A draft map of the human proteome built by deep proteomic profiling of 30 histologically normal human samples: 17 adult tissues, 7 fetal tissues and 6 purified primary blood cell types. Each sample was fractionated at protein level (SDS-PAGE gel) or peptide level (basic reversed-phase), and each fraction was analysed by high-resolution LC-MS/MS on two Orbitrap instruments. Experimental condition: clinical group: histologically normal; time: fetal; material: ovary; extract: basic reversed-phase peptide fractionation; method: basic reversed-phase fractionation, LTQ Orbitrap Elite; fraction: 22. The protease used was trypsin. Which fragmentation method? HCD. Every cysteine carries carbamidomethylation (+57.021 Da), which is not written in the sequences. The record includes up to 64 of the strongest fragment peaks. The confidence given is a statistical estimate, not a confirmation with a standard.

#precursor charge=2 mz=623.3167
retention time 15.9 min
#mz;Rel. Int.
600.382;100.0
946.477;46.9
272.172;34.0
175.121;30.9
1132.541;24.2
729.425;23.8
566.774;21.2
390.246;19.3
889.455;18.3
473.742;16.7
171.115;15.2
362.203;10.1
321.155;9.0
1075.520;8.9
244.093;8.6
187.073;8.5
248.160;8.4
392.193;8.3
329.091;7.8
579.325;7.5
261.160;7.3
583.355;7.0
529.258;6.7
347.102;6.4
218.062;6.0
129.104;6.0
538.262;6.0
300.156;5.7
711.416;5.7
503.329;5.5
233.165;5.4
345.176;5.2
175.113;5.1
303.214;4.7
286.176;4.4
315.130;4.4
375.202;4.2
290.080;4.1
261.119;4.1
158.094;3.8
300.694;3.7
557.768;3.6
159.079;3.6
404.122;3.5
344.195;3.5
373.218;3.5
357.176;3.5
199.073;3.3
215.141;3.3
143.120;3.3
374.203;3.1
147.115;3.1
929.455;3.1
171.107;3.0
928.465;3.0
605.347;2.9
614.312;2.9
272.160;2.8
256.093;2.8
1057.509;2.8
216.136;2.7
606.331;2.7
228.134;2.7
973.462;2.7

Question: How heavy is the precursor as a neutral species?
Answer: By the relation M = (m/z − 1.00728) × 2, M is 1244.619 Da.

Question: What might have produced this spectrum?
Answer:
  LGEGCEPISKR (confident)

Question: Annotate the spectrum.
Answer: 143.120 (a2) | 158.094 (y1-NH3) | 171.115 (b2) | 175.121 (y1) | 216.136 (internal SK) | 218.062 (internal GC) | 244.093 (internal GEG) | 272.160 (a3) | 290.080 (internal CE) | 300.156 (b3) | 300.694 (y5++) | 303.214 (y2) | 329.091 (internal EGC-H2O) | 347.102 (internal EGC) | 357.176 (b4) | 373.218 (y3-NH3) | 390.246 (y3) | 404.122 (internal GEGC) | 473.742 (y8++) | 503.329 (y4) | 529.258 (y9-H2O++) | 538.262 (y9++) | 557.768 (y10-H2O++) | 566.774 (y10++) | 583.355 (y5-NH3) | 600.382 (y5) | 614.312 (precursor-H2O++) | 711.416 (y6-H2O) | 729.425 (y6) | 889.455 (y7) | 928.465 (y8-H2O) | 929.455 (y8-NH3) | 946.477 (y8) | 1057.509 (y9-H2O) | 1075.520 (y9) | 1132.541 (y10)

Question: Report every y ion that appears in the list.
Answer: y1, y2, y3, y4, y5, y6, y7, y8, y9 and y10.

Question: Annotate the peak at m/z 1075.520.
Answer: The peak at m/z 1075.520 comes from y9, that is, the last 9 residues (EGCEPISKR), charge 1+.